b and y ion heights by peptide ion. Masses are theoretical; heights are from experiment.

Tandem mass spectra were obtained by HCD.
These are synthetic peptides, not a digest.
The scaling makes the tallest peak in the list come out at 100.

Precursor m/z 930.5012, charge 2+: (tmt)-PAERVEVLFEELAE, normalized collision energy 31
148.060 4 [y1]
219.098 6 [y2]
332.182 3 [y3]
505.795 2 [b7++]
527.303 2 [b3]
562.337 5 [b8++]
635.871 7 [b9++]
700.393 21 [b10++]
764.914 100 [b11++]
821.456 69 [b12++]
856.975 47 [b13++]
911.515 3 [b6]
1010.583 3 [b7]
1123.667 3 [b8]
1270.736 2 [b9]
1399.778 2 [b10]
1528.821 3 [b11]

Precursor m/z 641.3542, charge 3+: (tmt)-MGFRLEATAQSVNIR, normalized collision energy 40
175.119 100 [y1]
288.203 11 [y2]
361.211 25 [b1]
402.246 11 [y3]
418.232 16 [b2]
482.268 13 [b6++]
517.786 7 [b7++]
565.301 17 [b3]
568.310 15 [b8++]
588.346 23 [y5]
603.829 17 [b9++]
667.858 32 [b10++]
679.381 5 [y12++]
711.374 28 [b11++]
716.405 15 [y6]
752.915 4 [y13++]
760.908 10 [b12++]
781.426 8 [y14++]
787.442 22 [y7]
817.930 12 [b13++]
874.472 5 [b14++]
888.490 15 [y8]
959.527 18 [y9]
1088.569 11 [y10]
1201.654 6 [y11]

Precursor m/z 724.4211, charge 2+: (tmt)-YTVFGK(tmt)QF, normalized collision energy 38
393.234 100 [b1]
494.281 94 [b2]
577.852 65 [b6++]
593.350 85 [b3]
641.882 53 [b7++]
651.403 53 [y3]
708.424 88 [y4]
740.418 50 [b4]
797.440 23 [b5]
855.493 91 [y5]
954.561 35 [y6]
1055.609 67 [y7]

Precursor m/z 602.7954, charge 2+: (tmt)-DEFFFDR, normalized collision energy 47
175.119 100 [y1]
290.146 6 [y2]
345.197 40 [b1]
437.214 6 [y3]
474.240 79 [b2]
584.283 5 [y4]
621.308 45 [b3]
731.351 8 [y5]
768.377 8 [b4]
860.394 9 [y6]

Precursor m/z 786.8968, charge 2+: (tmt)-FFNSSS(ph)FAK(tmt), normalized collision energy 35
376.276 98 [y1]
377.239 100 [b1]
447.313 39 [y2]
524.307 44 [b2]
594.381 50 [y3]
638.350 45 [b3]
725.382 35 [b4]
812.414 18 [b5]
935.444 4 [y6]
1049.487 4 [y7]